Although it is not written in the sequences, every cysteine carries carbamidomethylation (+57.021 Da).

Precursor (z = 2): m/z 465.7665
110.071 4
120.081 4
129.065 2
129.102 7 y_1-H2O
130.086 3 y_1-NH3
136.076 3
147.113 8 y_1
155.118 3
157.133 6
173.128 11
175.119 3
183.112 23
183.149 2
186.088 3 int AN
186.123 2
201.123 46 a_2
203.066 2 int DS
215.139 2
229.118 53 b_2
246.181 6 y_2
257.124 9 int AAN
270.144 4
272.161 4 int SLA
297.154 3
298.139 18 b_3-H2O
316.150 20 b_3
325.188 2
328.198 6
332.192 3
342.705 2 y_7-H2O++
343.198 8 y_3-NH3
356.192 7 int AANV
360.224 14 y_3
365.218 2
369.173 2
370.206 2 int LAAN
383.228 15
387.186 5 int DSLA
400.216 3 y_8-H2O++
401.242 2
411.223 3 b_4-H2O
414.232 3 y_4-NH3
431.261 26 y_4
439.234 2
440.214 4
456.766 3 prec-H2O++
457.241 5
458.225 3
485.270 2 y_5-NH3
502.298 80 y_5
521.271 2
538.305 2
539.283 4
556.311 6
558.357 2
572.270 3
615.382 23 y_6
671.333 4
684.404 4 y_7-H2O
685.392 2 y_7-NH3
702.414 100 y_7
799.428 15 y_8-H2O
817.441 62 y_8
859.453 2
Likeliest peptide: LDSLAANVK (prob. 99%)
PTMs: none
Theoretical neutral mass: 929.5182 Da
Backbone bonds with an ion: 8 of 8
Specificity: one end was not made by the enzyme
Order not shown by the fragments: none

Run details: Sample details: run type: standard; material: synthetic tryptic peptide pool. Fragment spectra were generated by HCD and measured on Orbitrap Fusion ETD. No biological sample was used; the peptides were synthesised.